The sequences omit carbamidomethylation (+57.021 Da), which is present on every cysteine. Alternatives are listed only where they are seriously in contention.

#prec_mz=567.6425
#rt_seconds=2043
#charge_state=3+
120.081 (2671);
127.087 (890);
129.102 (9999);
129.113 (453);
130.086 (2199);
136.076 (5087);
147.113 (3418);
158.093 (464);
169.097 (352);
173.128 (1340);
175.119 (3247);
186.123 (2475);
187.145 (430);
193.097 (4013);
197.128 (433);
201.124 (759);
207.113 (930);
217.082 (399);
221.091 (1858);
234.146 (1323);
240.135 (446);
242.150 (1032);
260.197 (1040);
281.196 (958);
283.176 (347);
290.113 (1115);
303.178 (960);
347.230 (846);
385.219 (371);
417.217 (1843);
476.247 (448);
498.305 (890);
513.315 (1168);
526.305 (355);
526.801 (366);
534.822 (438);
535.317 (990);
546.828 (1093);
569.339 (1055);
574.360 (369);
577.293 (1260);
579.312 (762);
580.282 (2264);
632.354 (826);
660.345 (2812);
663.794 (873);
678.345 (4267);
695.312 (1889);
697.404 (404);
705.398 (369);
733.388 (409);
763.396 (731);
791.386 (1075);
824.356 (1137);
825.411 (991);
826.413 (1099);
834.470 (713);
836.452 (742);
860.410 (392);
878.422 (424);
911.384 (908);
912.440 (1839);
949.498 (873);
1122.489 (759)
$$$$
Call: KQQLAQANNMQVLSK, probability 99%
Formula: C71H125N23O23S
Calculated monoisotopic mass: 1699.9039 Da
Cleavages seen: 9 of 14
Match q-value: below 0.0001
Source protein: Eukaryotic translation initiation factor 3 subunit D (DPMN_041389, A0A9D4CZB3)
Residues: 113-127
Species: Dreissena polymorpha
Order not fixed by the main ion series: K1-Q3, A7-N9, Q11-V12
Ions assigned:
120.081 b2-18^2
129.102 y1-18
130.086 y1-17
147.113 y1
234.146 y2
240.135 b2-17
347.230 y3
385.219 b3
498.305 b4
569.339 b5
574.360 y5
697.404 b6
705.398 y6
Apparently also in the isolation window: IFRGGEMSEDYNGAR, 3+, precursor 567.93. Ions: y1 175.119, y3 303.178, y5 580.282, b6 660.345, y6 695.312, b7 791.386, y7 824.356, b8 878.422, y8 911.384, b10 1122.489

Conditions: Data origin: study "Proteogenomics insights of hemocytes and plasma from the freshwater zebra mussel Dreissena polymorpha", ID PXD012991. The analysed material came from Dreissena polymorpha. The protease used was trypsin. MS instrument: Q Exactive.